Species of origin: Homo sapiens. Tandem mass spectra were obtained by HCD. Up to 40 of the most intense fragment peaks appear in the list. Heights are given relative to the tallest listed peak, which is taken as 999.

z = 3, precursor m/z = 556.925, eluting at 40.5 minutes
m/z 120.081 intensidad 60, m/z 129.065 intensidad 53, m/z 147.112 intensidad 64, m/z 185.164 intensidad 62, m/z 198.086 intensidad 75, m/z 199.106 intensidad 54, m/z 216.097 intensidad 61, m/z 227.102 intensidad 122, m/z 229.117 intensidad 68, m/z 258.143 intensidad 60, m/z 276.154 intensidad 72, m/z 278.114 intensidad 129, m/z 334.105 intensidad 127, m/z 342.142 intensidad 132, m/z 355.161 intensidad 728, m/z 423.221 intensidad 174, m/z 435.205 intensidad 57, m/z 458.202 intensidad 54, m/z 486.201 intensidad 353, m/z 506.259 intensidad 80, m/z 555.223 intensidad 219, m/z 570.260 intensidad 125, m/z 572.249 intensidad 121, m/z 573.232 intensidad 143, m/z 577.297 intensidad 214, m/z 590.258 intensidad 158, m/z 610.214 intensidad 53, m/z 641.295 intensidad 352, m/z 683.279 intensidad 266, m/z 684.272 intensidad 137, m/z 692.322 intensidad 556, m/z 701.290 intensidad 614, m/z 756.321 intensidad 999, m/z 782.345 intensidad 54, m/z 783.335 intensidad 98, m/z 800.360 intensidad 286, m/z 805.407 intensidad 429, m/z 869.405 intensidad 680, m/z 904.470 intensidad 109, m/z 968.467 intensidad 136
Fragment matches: 147.112 -> y1 +K, 276.154 -> y2 +E, 423.221 -> y3 +F, 570.260 -> y4 +M(ox), 641.295 -> y5 +A, 756.321 -> y6 +D, 869.405 -> y7 +L, 435.205 -> y7^2+, 968.467 -> y8 +V, 227.102 -> b2 +PE, 355.161 -> b3 +Q, 486.201 -> b4 +M, 573.232 -> b5 +S, 701.290 -> b6 +Q, 800.360 -> b7 +V, 258.143 -> y2-H2O, 506.259 -> y4-CH4SO, 577.297 -> y5-CH4SO, 692.322 -> y6-CH4SO, 805.407 -> y7-CH4SO, 904.470 -> y8-CH4SO, 555.223 -> b5-H2O, 683.279 -> b6-H2O, 684.272 -> b6-NH3, 782.345 -> b7-H2O, 783.335 -> b7-NH3, 199.106 -> a2, 458.202 -> a4, 198.086 -> internal SQ-H2O, 216.097 -> internal SQ, 229.117 -> internal LD, 334.105 -> internal DAM(ox), 120.081 -> F immonium
Interpretation: PEQMSQVLDAM(ox)FEK [99%]
Modifications: oxidation on M11; Calculated mass: 1667.7535 Da; Explained intensity: 91%; Cleavages seen: 12 of 13; Species: Homo sapiens